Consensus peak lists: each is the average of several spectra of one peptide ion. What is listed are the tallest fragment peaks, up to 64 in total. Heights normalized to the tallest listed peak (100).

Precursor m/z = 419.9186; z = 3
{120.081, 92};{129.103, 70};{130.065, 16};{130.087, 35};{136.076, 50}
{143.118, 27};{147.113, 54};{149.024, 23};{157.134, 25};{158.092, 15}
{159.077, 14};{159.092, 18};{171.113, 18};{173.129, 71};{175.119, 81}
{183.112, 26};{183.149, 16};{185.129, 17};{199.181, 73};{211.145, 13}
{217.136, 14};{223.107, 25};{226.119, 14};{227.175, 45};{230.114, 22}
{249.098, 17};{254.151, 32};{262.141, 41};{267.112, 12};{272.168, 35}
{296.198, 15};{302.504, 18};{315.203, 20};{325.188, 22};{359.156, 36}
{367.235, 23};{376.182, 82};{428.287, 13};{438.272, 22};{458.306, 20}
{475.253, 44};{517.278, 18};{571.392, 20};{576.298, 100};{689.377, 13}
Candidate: ILLSAAITVNDK
Probability: 0.99
Runners-up: none close
Chemical formula: C56H100N14O18
Share of listed intensity explained: 42%
Cleavages seen: 7 of 11
Organism: Escherichia coli
Order taken from the database: L3-A6
Fragment annotation: {"y1-H2O": 129.103, "y1-NH3": 130.087, "y1": 147.113, "a2": 199.181, "b2": 227.175, "internal SAA": 230.114, "y2": 262.141, "y3-NH3": 359.156, "y3": 376.182, "y4": 475.253, "y5": 576.298, "y6": 689.377}

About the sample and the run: Source organism: Escherichia coli. Frag. method: HCD.